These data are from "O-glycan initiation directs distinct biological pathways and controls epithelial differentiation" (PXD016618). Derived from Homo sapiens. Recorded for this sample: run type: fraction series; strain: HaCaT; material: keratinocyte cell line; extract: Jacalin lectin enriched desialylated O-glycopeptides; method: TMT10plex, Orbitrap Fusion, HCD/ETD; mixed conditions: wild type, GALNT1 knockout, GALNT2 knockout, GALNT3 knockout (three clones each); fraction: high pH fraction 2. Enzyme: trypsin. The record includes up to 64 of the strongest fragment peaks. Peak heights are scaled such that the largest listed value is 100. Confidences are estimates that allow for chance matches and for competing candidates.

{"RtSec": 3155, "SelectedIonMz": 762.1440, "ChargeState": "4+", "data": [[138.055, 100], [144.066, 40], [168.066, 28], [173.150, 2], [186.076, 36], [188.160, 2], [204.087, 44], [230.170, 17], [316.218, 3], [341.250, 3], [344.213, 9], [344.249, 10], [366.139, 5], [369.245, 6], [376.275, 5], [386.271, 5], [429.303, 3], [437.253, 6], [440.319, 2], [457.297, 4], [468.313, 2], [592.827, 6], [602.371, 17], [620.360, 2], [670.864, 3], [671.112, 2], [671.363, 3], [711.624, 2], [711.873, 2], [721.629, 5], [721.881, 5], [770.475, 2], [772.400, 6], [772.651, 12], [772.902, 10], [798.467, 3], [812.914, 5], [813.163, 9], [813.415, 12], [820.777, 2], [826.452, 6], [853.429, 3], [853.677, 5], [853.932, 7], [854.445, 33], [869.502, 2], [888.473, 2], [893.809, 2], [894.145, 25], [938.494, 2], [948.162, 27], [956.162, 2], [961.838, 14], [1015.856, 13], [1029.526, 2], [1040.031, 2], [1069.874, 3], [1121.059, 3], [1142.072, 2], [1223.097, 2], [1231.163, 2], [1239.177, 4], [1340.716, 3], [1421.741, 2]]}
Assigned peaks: HexNAc fragment oxonium at 138.055; HexNAc oxonium at 204.087; HexNAc fragment oxonium at 144.066; HexNAc-H2O oxonium at 186.076; HexNAc-2H2O oxonium at 168.066; Y1(3+) at 894.145; intact tag at 230.170; y3 at 602.371; parent(3+) at 1015.856; Y0(3+) at 826.452; y5(2+) at 437.253; y8(2+) at 592.827; b1 at 386.271; y1 at 376.275; HexHexNAc oxonium at 366.139; Y0(2+) at 1239.177; Y1(2+) at 1340.716; Y1(4+) 13C2 at 671.363; b5 at 798.467; Y1(4+) at 670.864; Y1(4+) 13C at 671.112; b2-17 at 468.313; b15(2+) at 938.494; b6 at 869.502; a5 at 770.475
Matches: {"(+229.16)-RVPSEAPPTEVPDRDPEK(+229.16) and O-linked sugar of composition HexNAc2Hex1 (+568.212 Da), position not fixed by the fragments": "probable, 90%"}
Measured neutral mass: 3044.547 Da